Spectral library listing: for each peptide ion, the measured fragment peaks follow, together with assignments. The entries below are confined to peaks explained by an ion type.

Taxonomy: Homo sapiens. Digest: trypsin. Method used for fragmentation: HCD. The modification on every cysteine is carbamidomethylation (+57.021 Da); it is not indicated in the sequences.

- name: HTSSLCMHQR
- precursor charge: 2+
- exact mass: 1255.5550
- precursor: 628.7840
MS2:
  110.071 Th / 10000 imm. H
  175.118 Th / 635 y1
  211.119 Th / 735 a2
  221.103 Th / 179 b2-H2O
  239.113 Th / 3419 b2
  303.179 Th / 452 y2
  326.141 Th / 180 b3
  440.234 Th / 237 y3
  560.257 Th / 262 y9++
  571.276 Th / 183 y4
  619.776 Th / 3813 prec-H2O++
  731.306 Th / 1005 y5
  844.389 Th / 497 y6
  1001.427 Th / 566 y8-NH3
  1018.450 Th / 3876 y8
  1119.502 Th / 2522 y9
$$$$
Confidence in the match: near certain, 99%

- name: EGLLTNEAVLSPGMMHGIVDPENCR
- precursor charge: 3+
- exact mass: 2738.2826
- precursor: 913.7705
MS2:
  242.113 Th / 325 int(SPG)
  244.092 Th / 331 int(NE)
  282.144 Th / 262 b3-H2O
  300.154 Th / 1786 b3
  315.129 Th / 428 int(NEA)
  345.138 Th / 378 int(TNE)
  385.242 Th / 336 int(GLLT)
  416.180 Th / 255 int(TNEA)
  496.277 Th / 401 b5-H2O
  514.292 Th / 273 b5
  675.288 Th / 10000 y5
  739.357 Th / 385 b7-H2O
  790.312 Th / 1046 y6
  806.851 Th / 2686 y14++
  841.381 Th / 318 y15-H2O++
  850.372 Th / 2717 y15++
  889.388 Th / 502 y7
  906.919 Th / 902 y16++
  956.442 Th / 1674 y17++
  991.958 Th / 1881 y18++
  1002.471 Th / 355 y8
  1056.484 Th / 388 y19++
  1059.498 Th / 1671 y9
  1113.507 Th / 1406 y20++
  1164.030 Th / 1125 y21++
  1196.546 Th / 473 y10
  1612.677 Th / 1608 y14
$$$$
Confidence in the match: near certain, 99%